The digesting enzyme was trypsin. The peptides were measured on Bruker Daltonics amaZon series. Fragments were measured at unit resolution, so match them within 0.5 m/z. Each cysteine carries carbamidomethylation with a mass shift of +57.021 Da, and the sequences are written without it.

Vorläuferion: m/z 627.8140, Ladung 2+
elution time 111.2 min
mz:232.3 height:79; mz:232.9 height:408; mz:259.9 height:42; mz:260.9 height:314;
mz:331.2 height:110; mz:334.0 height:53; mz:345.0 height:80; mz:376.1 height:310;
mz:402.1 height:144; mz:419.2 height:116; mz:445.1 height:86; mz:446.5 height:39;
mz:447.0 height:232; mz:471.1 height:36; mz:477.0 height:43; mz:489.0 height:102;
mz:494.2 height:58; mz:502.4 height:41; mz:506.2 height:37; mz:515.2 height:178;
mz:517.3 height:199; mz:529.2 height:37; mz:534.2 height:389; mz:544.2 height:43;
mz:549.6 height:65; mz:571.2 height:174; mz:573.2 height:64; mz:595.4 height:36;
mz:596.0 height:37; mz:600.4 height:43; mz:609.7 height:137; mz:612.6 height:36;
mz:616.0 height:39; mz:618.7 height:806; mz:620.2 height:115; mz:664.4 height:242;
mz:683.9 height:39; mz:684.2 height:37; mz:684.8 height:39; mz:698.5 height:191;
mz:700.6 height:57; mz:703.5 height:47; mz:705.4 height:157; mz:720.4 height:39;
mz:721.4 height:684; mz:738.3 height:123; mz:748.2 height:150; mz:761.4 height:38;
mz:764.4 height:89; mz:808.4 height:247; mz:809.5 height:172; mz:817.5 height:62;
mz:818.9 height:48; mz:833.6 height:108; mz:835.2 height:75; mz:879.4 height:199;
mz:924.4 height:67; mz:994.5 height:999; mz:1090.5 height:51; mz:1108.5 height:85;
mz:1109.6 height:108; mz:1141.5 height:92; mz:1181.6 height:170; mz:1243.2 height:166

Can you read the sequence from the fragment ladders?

Precursor at m/z 627.8140 and 2+, hence neutral mass 1253.613 Da.

y ions read from the C-terminal end; the starting point is water plus a proton (19.018):
y(n) 331.2: +312.2 = a mass that would fit R + R
y(n) 402.1: +70.9 = A
y(n) 517.3: +115.2 = D
y(n) 664.4: +147.1 = F
y(n) 721.4: +57.0 = G
y(n) 808.4: +87.0 = S
y(n) 879.4: +71.0 = A
y(n) 994.5: +115.1 = D
y(n) 1141.5: +147.0 = F
The gap from the last y ion to the whole peptide (MH+) is 113.1, which corresponds to L/I

Reading from the N-terminal end, the b series starts at a proton (1.007):
b(n) 376.1: +375.1 = a stretch of undetermined residues
b(n) 534.2: +158.1 = a gap (could be A + S, or G + T, in either order)
b(n) 738.3: +204.1 = a gap (could be F + G, or G + M(+15.99), in either order)
b(n) 924.4: +186.1 = a gap (could be W, or A + D, or E + G, or S + V, in either order)
b(n) 1108.5: +184.1 = a gap (could be A + L/I, or P + S, in either order)
From the last b ion to the whole peptide (MH+, less water): 128.1 = K/Q

Result: LFDASGFDA[184.1 Da](K/Q), incomplete where a mass is shown. Each L may be isoleucine.

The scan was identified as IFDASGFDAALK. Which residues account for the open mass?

184.1: AL, 184.121 by calculation
Total: 1253.629 Da calculated, 1253.613 Da from the precursor.

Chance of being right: 0.99
Interpreted peaks:
y3	331.2
b3	376.1
y4	402.1
a4	419.2
a5	506.2
y5	517.3
b5	534.2
y11++	571.2
b6-H2O	573.2
precursor-H2O++	618.7
y6	664.4
y7-H2O	703.5
b7-H2O	720.4
y7	721.4
b7	738.3
y8	808.4
b8-H2O	835.2
y9	879.4
b9	924.4
y10	994.5
b11-H2O	1090.5
b11	1108.5
y11	1141.5